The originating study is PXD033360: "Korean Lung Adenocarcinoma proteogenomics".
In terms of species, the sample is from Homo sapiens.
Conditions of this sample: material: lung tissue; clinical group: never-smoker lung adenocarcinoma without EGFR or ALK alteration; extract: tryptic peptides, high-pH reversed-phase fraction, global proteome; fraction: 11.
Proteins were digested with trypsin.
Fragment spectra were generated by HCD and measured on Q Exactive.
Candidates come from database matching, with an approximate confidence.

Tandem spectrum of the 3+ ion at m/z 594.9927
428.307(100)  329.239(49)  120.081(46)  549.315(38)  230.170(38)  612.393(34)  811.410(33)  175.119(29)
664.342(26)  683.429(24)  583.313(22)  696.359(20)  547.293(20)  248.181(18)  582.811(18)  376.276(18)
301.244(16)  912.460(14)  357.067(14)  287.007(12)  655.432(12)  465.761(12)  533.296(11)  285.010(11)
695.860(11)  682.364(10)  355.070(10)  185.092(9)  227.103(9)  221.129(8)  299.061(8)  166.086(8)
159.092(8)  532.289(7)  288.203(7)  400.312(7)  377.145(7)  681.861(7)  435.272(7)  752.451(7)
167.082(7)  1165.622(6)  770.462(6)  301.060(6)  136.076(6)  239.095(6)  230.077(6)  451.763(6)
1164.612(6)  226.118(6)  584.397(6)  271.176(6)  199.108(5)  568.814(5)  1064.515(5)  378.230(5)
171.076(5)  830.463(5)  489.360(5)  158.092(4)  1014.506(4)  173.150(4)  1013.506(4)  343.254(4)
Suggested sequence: (tmt)-VVPSASTTFDNFLR
Estimated probability: 0.99
Molecular formula: C78[13C]4H128N19[15N]O24
Theoretical neutral mass: 1781.9515 Da
Bond coverage: 12 of 13
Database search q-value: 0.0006
Source protein: ADAM DEC1 (ADAMDEC1, O15204)
Location: 279-292
Organism: Homo sapiens
Observed mass: 1781.956 Da
Stretches of unproven order: P3-S4
Peaks accounted for: 120.081 immonium F, 158.092 y_1-NH3, 167.082 internal PS-H2O, 175.119 y_1, 185.092 internal PS, 230.077 internal DN, 230.170 whole tag, 271.176 y_2-NH3, 288.203 y_2, 301.244 a_1, 329.239 b_1, 377.145 internal FDN, 400.312 a_2, 428.307 b_2, 435.272 y_3, 532.289 y_4-NH3, 549.315 y_4, 584.397 a_4, 612.393 b_4, 655.432 a_5, 664.342 y_5, 683.429 b_5, 752.451 b_6-H2O, 770.462 b_6, 811.410 y_6, 912.460 y_7, 1013.506 y_8, 1014.506 y_8 iso1